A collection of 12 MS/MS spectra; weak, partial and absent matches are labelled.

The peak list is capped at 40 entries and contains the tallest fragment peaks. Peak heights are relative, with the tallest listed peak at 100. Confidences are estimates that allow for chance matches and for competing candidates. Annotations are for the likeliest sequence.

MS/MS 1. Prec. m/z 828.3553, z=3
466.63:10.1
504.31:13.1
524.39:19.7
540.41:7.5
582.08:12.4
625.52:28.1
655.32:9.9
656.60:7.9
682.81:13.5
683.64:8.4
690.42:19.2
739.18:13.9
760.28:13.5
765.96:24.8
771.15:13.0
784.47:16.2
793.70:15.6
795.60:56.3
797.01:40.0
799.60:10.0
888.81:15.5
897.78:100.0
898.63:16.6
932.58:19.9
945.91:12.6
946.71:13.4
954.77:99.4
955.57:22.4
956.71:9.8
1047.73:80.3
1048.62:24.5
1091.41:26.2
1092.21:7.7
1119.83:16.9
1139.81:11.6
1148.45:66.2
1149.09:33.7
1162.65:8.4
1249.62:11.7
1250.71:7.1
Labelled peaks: 504.31 is y5, 932.58 is y8, 524.39 is y9²⁺, 1162.65 is y10, 582.08 is y10²⁺, 1249.62 is y11, 625.52 is y11²⁺, 682.81 is y12²⁺, 795.60 is y14²⁺, 954.77 is y17²⁺, 1091.41 is y19²⁺, 1119.83 is y20²⁺, 1148.45 is y21²⁺, 765.96 is y21³⁺, 799.60 is y22³⁺, 690.42 is y6 or b7, 897.78 is y16²⁺ or b17²⁺, 1047.73 is y18²⁺ or y9, 1250.71 is y11 13C
Rank 1: STGGSWNFGPQDSN[+0.9840]DNKWGEGNK
Conf.: about even
Not ruled out: STGGSWNFGPQDSNDN[+0.9840]KWGEGNK (less likely); STGGSWNFGPQDSNDNKWGEGN[+0.9840]K (less likely)
Same sequence; the site is what is uncertain.
Precursor neutral mass: 2482.044 Da

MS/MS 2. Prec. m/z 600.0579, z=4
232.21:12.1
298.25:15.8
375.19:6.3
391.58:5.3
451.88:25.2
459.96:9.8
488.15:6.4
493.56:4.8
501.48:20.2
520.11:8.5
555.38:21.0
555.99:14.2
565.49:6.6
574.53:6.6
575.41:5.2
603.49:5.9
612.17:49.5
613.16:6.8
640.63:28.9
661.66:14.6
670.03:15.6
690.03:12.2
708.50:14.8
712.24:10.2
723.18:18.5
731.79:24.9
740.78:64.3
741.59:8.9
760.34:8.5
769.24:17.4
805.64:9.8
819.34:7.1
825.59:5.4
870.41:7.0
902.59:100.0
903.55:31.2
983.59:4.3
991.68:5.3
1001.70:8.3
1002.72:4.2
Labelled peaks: no assignments
Rank 1: no confident match
Precursor neutral mass: 2396.202 Da

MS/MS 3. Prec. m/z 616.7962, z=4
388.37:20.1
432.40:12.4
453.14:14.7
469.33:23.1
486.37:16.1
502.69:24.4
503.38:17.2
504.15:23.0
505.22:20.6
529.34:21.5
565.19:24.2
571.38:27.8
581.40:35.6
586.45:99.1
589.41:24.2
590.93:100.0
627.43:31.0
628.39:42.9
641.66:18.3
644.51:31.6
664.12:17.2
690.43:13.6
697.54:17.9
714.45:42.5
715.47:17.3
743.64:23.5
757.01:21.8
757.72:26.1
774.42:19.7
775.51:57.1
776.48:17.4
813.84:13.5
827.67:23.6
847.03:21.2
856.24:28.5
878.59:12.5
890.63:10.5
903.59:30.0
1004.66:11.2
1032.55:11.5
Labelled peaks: 529.34 is y5, 743.64 is b8, 774.42 is b15²⁺, 1032.55 is b21²⁺, 697.54 is y7-H2O, 644.51 is y6 or b7
Rank 1: LADAGDTVEDANFVEAMADAGILR
Conf.: about even
Precursor neutral mass: 2463.156 Da

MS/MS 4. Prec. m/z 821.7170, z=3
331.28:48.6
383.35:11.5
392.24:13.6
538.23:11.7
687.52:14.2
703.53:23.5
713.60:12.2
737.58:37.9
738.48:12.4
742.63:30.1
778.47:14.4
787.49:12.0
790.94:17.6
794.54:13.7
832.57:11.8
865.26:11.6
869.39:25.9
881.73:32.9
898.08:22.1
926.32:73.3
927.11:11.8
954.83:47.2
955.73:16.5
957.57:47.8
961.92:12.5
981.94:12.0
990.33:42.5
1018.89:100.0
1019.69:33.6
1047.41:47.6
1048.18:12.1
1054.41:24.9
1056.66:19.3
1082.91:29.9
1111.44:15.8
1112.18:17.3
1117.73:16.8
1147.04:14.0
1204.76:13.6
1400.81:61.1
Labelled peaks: 737.58 is y6, 865.26 is y7, 869.39 is y14²⁺, 926.32 is y16²⁺, 954.83 is y17²⁺, 990.33 is y18²⁺, 1018.89 is y19²⁺, 1047.41 is y20²⁺, 1082.91 is y21²⁺, 1111.44 is y22²⁺, 538.23 is b9-H2O, 790.94 is b19-H2O²⁺, 1054.41 is b24-H2O²⁺, 738.48 is y6 13C
Rank 1: GGAGGAGGAGGGVYLH[+57.0215]SQSQPSSQYR
Conf.: less likely
Not ruled out: [+57.0215]-GGAGGAGGAGGGVYLHSQSQPSSQYR (less likely)
Same sequence; the site is what is uncertain.
Precursor neutral mass: 2462.129 Da

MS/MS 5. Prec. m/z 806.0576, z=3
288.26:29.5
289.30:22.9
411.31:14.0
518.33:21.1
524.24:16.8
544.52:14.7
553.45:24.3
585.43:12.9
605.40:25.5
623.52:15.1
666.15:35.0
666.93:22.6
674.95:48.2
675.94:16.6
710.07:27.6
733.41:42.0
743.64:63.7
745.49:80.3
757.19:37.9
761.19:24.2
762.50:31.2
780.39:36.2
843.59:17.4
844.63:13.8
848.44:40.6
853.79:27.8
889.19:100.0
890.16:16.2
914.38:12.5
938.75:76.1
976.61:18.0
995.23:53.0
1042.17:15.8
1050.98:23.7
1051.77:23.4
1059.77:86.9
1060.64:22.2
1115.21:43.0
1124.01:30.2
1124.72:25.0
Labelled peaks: 605.40 is y5, 733.41 is y6, 848.44 is y7, 976.61 is y8, 553.45 is y9²⁺, 674.95 is y11²⁺, 853.79 is y14²⁺, 889.19 is y15²⁺, 938.75 is y16²⁺, 995.23 is y17²⁺, 1059.77 is y18²⁺, 1124.01 is y19²⁺, 411.31 is b3-NH3, 524.24 is b4-NH3, 623.52 is b5-NH3
Rank 1: [+42.0106]-KQELVAELDQDEKDQQNTSR
Conf.: highly likely
PTMs: acetylation on the N-terminus | Calculated mass: 2415.1514 Da | Precursor neutral mass: 2415.151 Da

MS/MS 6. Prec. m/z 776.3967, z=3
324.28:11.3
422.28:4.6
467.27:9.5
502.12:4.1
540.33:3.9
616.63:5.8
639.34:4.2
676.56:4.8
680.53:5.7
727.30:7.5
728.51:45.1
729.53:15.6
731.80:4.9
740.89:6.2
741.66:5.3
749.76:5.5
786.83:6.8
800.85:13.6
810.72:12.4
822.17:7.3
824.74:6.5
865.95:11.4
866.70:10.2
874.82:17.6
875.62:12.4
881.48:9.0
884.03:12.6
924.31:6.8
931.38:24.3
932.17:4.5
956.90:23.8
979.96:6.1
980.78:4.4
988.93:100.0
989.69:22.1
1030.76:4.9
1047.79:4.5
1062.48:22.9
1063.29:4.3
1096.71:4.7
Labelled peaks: 728.51 is y7, 616.63 is y11²⁺, 810.72 is y14²⁺, 874.82 is y15²⁺, 931.38 is y16²⁺, 988.93 is y17²⁺, 1062.48 is y18²⁺, 467.27 is b3, 1096.71 is b8, 727.30 is b11²⁺, 800.85 is b12²⁺, 324.28 is a2, 865.95 is y15-H2O²⁺ or y15-NH3²⁺, 729.53 is y7 13C
Rank 1: [+57.0215]-FFDLQM[+15.9949]QLLDKFPIEGGQK
Conf.: more likely than not
Not ruled out: FFD[+57.0215]LQM[+15.9949]QLLDKFPIEGGQK (less likely)
Same sequence; the site is what is uncertain.
Precursor neutral mass: 2326.168 Da

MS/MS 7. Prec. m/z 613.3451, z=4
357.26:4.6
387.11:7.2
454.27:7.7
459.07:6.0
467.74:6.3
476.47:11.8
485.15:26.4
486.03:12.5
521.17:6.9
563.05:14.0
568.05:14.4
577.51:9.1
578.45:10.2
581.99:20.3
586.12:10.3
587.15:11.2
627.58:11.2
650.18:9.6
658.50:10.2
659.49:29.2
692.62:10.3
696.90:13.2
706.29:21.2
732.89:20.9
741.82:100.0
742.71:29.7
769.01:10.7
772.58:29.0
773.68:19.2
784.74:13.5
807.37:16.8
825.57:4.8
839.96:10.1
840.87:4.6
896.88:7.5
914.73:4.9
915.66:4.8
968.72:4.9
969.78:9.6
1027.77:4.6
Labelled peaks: no assignments
Rank 1: no peptide assigned
Precursor neutral mass: 2449.351 Da

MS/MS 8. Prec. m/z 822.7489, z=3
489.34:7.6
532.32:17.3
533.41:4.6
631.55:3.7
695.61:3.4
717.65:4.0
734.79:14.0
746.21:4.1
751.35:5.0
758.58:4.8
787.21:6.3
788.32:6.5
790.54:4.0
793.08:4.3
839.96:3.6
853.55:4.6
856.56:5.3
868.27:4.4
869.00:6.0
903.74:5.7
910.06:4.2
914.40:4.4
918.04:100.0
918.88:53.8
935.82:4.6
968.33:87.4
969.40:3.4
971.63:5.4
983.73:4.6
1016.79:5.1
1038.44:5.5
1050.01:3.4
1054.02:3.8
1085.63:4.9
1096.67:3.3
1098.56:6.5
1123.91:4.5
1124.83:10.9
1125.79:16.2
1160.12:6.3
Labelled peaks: 532.32 is y4, 631.55 is y5, 1160.12 is y20²⁺, 918.04 is b16²⁺, 968.33 is b17²⁺, 533.41 is y4 13C
Rank 1: FDGALNVD[+57.0215]LTEFQTNLVPYPR
Conf.: less likely
Not ruled out: FDGALNVDLTE[+57.0215]FQTNLVPYPR (less likely); [+57.0215]-FDGALNVDLTEFQTNLVPYPR (less likely)
Same sequence; the site is what is uncertain.
Precursor neutral mass: 2465.225 Da

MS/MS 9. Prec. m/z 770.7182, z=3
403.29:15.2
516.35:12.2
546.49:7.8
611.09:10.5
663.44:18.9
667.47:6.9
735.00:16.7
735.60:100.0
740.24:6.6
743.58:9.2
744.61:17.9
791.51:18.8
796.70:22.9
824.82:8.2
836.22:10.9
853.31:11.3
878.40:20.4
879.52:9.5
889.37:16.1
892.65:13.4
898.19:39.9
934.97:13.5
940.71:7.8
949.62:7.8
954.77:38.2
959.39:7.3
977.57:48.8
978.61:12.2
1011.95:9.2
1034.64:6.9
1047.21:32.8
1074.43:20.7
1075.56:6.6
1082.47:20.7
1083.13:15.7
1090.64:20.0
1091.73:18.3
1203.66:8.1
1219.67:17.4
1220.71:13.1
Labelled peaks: 403.29 is y4, 791.51 is y8, 740.24 is y14²⁺, 1074.43 is b10, 954.77 is b18²⁺, 1011.95 is b19²⁺, 1047.21 is b20²⁺, 1090.64 is y11-H2O, 1219.67 is y12-NH3, 1075.56 is b10 13C, 1220.71 is y12-NH3 13C
Rank 1: [+57.0215]-AVATGKMDENQFVAVTSTNAAK
Conf.: less likely
Precursor neutral mass: 2309.133 Da

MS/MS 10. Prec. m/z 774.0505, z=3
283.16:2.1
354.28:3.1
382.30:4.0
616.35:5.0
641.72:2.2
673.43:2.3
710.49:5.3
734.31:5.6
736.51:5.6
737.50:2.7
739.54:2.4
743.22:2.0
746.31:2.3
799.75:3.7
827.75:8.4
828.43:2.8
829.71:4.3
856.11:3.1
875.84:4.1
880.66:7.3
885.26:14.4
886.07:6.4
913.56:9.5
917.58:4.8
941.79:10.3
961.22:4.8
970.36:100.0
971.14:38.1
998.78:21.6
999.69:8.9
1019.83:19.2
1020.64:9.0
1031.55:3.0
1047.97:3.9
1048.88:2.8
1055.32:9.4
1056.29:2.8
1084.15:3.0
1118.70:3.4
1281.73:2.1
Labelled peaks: no assignments
Rank 1: no confident match
Precursor neutral mass: 2319.130 Da

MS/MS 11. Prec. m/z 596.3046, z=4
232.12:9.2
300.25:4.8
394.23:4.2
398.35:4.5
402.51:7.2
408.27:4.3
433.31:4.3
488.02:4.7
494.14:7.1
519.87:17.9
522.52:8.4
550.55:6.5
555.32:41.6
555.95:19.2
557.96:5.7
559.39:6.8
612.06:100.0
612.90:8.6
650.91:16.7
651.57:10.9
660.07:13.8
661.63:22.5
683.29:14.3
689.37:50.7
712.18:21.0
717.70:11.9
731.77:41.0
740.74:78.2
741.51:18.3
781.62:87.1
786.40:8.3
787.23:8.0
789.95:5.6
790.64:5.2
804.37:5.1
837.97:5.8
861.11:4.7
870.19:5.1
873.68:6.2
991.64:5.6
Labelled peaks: 232.12 is y2, 398.35 is y7²⁺, 519.87 is y9²⁺, 555.32 is y10²⁺, 612.06 is y11²⁺, 661.63 is y12²⁺, 712.18 is y13²⁺, 740.74 is y14²⁺, 494.14 is y14³⁺, 789.95 is y15²⁺, 870.19 is y16²⁺, 650.91 is y18³⁺, 689.37 is y19³⁺, 731.77 is y20³⁺, 433.31 is b3, 804.37 is b6, 717.70 is b19³⁺, 861.11 is y16-H2O²⁺, 300.25 is b2-H2O, 786.40 is b6-H2O
Rank 1: [+42.0106]-FKDPNC[+57.0215]VGTVLASRPHTLDGR
Conf.: highly likely
PTMs: acetylation on the N-terminus and carbamidomethylation on C6 | Calculated mass: 2381.1910 Da | Precursor neutral mass: 2381.189 Da

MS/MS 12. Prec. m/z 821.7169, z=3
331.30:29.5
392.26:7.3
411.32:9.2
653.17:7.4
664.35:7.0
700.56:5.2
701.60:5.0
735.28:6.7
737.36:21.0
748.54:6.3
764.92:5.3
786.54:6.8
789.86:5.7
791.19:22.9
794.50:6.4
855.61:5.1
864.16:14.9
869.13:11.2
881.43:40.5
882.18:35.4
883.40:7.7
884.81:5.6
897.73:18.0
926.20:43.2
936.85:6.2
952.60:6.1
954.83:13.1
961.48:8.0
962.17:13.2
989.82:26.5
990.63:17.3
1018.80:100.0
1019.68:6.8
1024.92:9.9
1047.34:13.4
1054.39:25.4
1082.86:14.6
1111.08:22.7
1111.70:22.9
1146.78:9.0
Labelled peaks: 737.36 is y6, 869.13 is y15²⁺, 897.73 is y16²⁺, 926.20 is y17²⁺, 961.48 is y18²⁺, 989.82 is y19²⁺, 1018.80 is y20²⁺, 1082.86 is y22²⁺, 1111.08 is y23²⁺, 1146.78 is y24²⁺, 764.92 is y24³⁺, 864.16 is b20²⁺, 791.19 is y13²⁺ or b19-H2O²⁺, 1054.39 is y21²⁺ or b24-H2O²⁺
Rank 1: [+57.0215]-GGAGGAGGAGGGVYLHSQSQPSSQYR
Conf.: about even
Precursor neutral mass: 2462.129 Da

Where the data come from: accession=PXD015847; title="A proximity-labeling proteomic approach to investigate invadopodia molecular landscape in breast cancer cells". The origin of the sample is Homo sapiens. BioID proximity biotinylation was used to map the in-cell neighbours of the invadopodia protein Tks5 in MDA-MB-231 breast cancer cells seeded on gelatin. Biotinylated proteins captured from cells expressing full-length Tks5-BirA*, PX-domain-deleted Tks5-BirA* (short form, not localized to invadopodia) or BirA* alone were compared by label-free quantification, with biological duplicates each injected three times. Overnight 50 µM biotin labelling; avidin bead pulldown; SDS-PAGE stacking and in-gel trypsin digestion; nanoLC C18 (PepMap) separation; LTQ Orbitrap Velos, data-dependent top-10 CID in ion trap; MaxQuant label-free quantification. Proteolysis was carried out with trypsin. Instrument | LTQ Orbitrap Velos. Fragment tolerance: 0.5 m/z.